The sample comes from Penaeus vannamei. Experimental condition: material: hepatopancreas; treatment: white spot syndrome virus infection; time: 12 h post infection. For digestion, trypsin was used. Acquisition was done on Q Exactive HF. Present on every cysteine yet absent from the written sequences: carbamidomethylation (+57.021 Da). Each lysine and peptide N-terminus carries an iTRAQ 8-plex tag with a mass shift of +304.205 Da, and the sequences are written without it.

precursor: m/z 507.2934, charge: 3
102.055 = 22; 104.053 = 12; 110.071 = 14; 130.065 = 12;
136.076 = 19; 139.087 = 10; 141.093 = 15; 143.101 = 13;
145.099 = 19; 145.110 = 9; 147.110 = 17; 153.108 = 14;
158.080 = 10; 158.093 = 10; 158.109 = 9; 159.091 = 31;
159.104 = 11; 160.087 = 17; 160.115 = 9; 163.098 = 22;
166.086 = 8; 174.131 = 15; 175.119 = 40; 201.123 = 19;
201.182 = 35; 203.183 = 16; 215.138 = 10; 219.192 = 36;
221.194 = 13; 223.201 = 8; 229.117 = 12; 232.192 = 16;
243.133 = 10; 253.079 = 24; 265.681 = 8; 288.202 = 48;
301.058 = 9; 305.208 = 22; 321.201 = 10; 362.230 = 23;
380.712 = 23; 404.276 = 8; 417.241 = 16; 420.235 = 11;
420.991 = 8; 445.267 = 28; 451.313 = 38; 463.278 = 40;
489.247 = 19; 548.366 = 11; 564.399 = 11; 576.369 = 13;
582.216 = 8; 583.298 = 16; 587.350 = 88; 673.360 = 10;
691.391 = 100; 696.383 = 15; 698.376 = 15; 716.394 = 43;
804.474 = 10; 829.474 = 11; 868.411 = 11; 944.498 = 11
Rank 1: GTLDLEGLELR
Estimated confidence: near certain
Not ruled out: -
Modified residues: only the fixed ones
Molecular formula: C59[13C]7H114N17[15N]O22
Calculated mass: 1518.8560 Da
Precursor error: +1.5 ppm
Share of listed intensity explained: 47%
Bond coverage: 9 of 10
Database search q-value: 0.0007
Source protein: leucine--tRNA ligase (C7M84_003615, A0A423TMN7)
Position in protein: 934-944
Measured neutral mass: 1518.858 Da
Residues whose order the peaks leave open: G7-L8
Fragment assignments:
mz,ion
102.055,E immonium
158.093,y1-NH3
175.119,y1
201.123,int LD-CO
215.138,int TL
229.117,int LD
243.133,int LE
288.202,y2
362.230,b1
417.241,y3
445.267,b2-H2O
463.278,b2
548.366,a3
576.369,b3
587.350,y5
691.391,b4
698.376,y6-H2O
716.394,y6
804.474,b5
829.474,y7
944.498,y8